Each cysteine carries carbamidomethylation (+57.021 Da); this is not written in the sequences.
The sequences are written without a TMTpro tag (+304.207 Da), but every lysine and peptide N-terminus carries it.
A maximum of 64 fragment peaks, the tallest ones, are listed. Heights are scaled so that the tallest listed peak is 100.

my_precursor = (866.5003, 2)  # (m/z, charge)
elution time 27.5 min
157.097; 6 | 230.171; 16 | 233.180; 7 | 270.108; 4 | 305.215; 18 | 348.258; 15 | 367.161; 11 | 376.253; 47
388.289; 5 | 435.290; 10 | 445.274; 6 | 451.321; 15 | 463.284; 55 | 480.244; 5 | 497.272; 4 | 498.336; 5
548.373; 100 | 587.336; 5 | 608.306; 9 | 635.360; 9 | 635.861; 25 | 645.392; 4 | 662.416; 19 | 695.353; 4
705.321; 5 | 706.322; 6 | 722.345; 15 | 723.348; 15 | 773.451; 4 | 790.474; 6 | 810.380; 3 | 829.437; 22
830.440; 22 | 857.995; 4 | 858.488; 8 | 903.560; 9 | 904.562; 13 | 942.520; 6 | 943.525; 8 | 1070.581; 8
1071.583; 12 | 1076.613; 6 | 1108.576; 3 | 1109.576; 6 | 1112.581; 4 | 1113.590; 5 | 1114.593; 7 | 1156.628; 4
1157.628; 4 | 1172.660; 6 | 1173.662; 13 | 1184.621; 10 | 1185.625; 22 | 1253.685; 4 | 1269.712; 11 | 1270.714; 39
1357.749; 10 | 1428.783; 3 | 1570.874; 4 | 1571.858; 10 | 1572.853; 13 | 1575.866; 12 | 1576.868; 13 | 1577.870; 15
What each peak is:
- y1 +K, 451.321
- y2 +P, 548.373
- y3 +N, 662.416
- y4 +Q, 790.474
- y5 +L, 903.560
- y8 +PGD, 1172.660
- y9 +P, 1269.712
- y9^2, 635.360
- b1 +A, 376.253
- b2 +S, 463.284
- b6, 829.437
- b7 +L, 942.520
- b8 +Q, 1070.581
- b9 +N, 1184.621
- y3-NH3, 645.392
- y4-NH3, 773.451
- b2-H2O, 445.274
- a1, 348.258
- a2, 435.290
- a9, 1156.628
- internal-PGD, 270.108
- internal-PPGD, 367.161
- internal-PPGDL, 480.244
- internal-PPGDLQ, 608.306
- tag ion, 305.215
- b6 13C, 830.440
- a9 13C, 1157.628
Peptide call: ASPPGDLQNPK
ID confidence: confident
Not ruled out: none
Chemical formula: C64[13C]14H128N16[15N]4O23; Error: +2.8 ppm; Share of listed intensity explained: 55%; Protein match: DNA fragmentation factor subunit alpha (DFFA, O00273); Residues: 314-324

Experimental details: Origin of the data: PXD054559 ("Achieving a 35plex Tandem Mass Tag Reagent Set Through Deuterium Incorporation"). The analysed material came from Homo sapiens. Experimental condition: material: cells. The digest was prepared with trypsin. The data were collected using HCD fragmentation.